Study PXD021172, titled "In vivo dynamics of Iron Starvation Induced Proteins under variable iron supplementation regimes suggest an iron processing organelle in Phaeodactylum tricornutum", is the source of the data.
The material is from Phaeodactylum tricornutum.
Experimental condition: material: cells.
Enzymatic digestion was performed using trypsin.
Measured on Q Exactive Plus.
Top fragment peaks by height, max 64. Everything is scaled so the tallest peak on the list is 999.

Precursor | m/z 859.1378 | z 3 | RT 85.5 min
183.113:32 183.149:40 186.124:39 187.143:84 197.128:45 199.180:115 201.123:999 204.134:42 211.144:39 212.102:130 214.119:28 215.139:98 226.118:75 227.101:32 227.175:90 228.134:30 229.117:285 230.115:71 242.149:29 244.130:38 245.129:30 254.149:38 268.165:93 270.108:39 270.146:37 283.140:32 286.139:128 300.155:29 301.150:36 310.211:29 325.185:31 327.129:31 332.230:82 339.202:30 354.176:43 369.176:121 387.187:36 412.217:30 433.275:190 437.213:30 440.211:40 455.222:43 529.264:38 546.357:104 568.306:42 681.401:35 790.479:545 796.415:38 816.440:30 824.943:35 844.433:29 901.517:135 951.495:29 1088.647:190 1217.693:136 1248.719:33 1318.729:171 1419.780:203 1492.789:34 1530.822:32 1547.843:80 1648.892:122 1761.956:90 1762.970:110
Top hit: DIGTAAATILTQTTEGLQPFLTKK(cam), probability 0.70
Measured neutral mass: 2574.392 Da
Ion assignments:
204.134	y1
332.230	y2
433.275	y3
546.357	y4
790.479	y6
1088.647	y9
1217.693	y10
1318.729	y11
1419.780	y12
1547.843	y13
1648.892	y14
824.943	y14 2+
1761.956	y15
229.117	b2
286.139	b3
387.187	b4
529.264	b6
186.124	y1-H2O
901.517	y7-NH3
1530.822	y13-NH3
816.440	y14-NH3 2+
369.176	b4-H2O
440.211	b5-H2O
796.415	b9-H2O
201.123	a2
187.143	TI-CO internal
197.128	TI-H2O internal
199.180	IL-CO internal
212.102	TQ-H2O internal
214.119	AAA internal
215.139	TI internal
226.118	QP internal
227.175	IL internal
230.115	TQ internal
242.149	LQ internal
244.130	TAA internal
245.129	PF internal
300.155	EGL internal
301.150	GTAA internal
339.202	LQP internal
1762.970	y15 isotope